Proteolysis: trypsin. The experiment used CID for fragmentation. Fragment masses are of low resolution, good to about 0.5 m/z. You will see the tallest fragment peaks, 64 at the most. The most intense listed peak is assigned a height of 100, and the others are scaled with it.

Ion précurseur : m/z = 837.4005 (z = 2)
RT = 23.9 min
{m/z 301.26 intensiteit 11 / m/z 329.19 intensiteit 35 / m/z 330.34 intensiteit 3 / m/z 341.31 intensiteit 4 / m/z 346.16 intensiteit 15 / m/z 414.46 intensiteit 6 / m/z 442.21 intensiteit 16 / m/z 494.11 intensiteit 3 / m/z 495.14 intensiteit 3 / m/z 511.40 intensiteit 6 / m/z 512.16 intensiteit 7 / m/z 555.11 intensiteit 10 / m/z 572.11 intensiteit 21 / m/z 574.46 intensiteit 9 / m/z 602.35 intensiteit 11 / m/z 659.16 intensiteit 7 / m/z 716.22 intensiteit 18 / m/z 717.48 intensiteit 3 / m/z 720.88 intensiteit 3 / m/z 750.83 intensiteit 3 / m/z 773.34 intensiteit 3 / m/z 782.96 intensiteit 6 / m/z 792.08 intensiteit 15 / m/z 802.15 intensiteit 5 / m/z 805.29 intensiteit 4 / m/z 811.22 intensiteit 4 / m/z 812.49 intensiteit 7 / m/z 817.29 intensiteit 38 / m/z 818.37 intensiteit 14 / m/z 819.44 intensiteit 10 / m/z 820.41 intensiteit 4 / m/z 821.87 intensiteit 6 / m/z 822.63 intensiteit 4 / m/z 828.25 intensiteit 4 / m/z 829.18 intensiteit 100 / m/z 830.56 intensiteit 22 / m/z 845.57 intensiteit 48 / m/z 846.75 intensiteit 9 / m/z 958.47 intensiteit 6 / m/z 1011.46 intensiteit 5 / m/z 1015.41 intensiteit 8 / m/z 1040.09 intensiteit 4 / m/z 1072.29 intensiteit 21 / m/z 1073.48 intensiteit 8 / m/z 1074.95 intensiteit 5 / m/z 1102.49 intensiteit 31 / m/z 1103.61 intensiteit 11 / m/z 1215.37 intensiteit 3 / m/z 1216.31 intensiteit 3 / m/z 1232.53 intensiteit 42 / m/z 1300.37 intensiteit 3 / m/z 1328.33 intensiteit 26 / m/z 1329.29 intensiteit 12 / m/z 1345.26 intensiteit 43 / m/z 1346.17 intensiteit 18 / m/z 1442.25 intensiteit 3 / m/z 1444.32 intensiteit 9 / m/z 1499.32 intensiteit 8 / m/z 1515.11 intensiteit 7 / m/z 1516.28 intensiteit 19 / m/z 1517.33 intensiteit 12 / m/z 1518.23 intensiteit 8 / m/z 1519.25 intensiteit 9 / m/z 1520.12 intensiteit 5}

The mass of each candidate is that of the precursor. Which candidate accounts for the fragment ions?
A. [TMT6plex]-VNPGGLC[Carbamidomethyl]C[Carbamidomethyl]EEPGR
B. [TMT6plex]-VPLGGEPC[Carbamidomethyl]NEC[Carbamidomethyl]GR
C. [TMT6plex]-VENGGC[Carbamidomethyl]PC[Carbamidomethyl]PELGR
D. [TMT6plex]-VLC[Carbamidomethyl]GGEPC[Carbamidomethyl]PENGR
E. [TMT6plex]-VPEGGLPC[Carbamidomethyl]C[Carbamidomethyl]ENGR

Which one? D, [TMT6plex]-VLC[Carbamidomethyl]GGEPC[Carbamidomethyl]PENGR. Match counts for b and y ions: 5 for A, 5 for B, 13 for C, 18 for D and 7 for E.

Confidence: confident
Marked peaks:
| m/z | ion |
|---|---|
| 301.26 | a1 |
| 329.19 | b1 |
| 346.16 | y3 |
| 442.21 | b2 |
| 555.11 | y5-NH3 |
| 572.11 | y5 |
| 574.46 | a3 |
| 602.35 | b3 |
| 659.16 | b4 |
| 716.22 | b5 |
| 811.22 | y7-H2O |
| 829.18 | y7 |
| 845.57 | b6 |
| 846.75 | b6 isotope |
| 958.47 | y8 |
| 1015.41 | y9 |
| 1072.29 | y10 |
| 1073.48 | y10 isotope |
| 1102.49 | b8 |
| 1103.61 | b8 isotope |
| 1215.37 | y11-NH3 |
| 1232.53 | y11 |
| 1328.33 | b10 or y12-NH3 |
| 1345.26 | y12 |
| 1346.17 | y12 isotope |